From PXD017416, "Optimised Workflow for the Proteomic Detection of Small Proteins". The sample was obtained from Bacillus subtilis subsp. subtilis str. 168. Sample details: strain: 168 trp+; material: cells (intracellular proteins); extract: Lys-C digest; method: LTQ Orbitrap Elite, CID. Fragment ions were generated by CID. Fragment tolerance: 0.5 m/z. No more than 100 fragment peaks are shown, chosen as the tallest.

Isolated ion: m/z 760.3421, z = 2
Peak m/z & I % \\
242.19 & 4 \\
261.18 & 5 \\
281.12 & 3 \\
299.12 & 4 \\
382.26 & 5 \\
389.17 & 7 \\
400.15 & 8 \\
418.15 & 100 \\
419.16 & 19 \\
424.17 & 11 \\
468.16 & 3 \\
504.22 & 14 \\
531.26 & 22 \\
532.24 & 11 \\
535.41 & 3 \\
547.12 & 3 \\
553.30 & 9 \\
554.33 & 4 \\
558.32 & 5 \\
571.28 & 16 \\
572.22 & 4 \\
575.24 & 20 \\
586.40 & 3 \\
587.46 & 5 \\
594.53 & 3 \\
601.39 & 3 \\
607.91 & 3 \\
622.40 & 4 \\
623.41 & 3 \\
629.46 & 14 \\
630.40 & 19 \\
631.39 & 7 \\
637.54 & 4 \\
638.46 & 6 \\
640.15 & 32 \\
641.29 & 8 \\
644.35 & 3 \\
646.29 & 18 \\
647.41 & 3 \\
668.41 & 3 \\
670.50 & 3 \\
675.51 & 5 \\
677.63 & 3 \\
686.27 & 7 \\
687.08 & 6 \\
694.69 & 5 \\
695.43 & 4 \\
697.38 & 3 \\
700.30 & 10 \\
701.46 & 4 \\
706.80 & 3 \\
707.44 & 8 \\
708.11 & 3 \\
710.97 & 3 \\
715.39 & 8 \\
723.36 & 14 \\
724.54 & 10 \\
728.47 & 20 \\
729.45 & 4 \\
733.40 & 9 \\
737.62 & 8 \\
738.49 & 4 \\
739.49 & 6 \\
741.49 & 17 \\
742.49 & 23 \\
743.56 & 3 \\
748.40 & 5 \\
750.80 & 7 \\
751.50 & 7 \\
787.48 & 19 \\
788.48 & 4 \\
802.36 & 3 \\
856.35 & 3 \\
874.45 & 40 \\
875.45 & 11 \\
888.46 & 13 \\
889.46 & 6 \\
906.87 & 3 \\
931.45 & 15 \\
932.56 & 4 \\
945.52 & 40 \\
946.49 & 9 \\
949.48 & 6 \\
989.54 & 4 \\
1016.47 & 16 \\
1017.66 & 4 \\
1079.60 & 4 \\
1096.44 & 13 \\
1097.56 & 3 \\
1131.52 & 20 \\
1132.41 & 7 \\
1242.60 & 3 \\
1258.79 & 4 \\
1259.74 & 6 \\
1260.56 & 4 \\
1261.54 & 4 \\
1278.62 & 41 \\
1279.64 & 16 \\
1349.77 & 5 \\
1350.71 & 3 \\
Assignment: (cam)-LAM(ox)DAASSEFYNK, probability 0.80
Neutral mass: 1518.670 Da
Peak identities: 242.19 -> b(2), 261.18 -> y(2), 389.17 -> b(3), 424.17 -> y(3), 504.22 -> b(4), 553.30 -> y(4)-H2O, 571.28 -> y(4), 572.22 -> y(4) isotope, 575.24 -> b(5), 640.15 -> y(11)++, 646.29 -> b(6), 647.41 -> b(6) isotope, 700.30 -> y(5), 701.46 -> y(5) isotope, 715.39 -> b(7)-H2O, 733.40 -> b(7), 787.48 -> y(6), 788.48 -> y(6) isotope, 802.36 -> b(8)-H2O, 856.35 -> y(7)-H2O, 874.45 -> y(7), 875.45 -> y(7) isotope, 931.45 -> b(9)-H2O, 932.56 -> b(9)-H2O isotope, 945.52 -> y(8), 946.49 -> y(8) isotope, 949.48 -> b(9), 1016.47 -> y(9), 1017.66 -> y(9) isotope, 1096.44 -> b(10), 1097.56 -> b(10) isotope, 1131.52 -> y(10), 1132.41 -> y(10) isotope, 1261.54 -> y(11)-NH3, 1278.62 -> y(11), 1279.64 -> y(11) isotope